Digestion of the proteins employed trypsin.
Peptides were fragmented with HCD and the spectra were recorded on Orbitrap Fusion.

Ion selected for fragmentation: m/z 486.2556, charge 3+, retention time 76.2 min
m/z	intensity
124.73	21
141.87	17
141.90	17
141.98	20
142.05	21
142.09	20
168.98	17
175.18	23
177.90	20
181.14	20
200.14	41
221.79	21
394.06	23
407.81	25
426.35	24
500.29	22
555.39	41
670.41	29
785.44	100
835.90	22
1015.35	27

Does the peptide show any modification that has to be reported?
Yes, the peptide carries a SILAC label on K10 and a heavy SILAC label on R12.

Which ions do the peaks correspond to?
181.14 [y_1], 200.14 [a_2], 426.35 [y_3], 500.29 [y_8++], 555.39 [y_4], 670.41 [y_5], 785.44 [y_6]

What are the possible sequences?
NLDDTIDDEK(+4.03)LR(+6.02)
Confidence: high

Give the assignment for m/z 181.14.
The ion y_1 gives the peak at m/z 181.14; it corresponds to the last residue (R), charge 1+.

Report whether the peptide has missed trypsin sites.
No.

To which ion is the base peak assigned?
Peak at m/z 785.44, assigned y_6: the last 6 residues (DDEKLR), charge 1+.

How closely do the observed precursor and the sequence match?
m/z calculated: 486.2556. Resulting error: 0.0 ppm.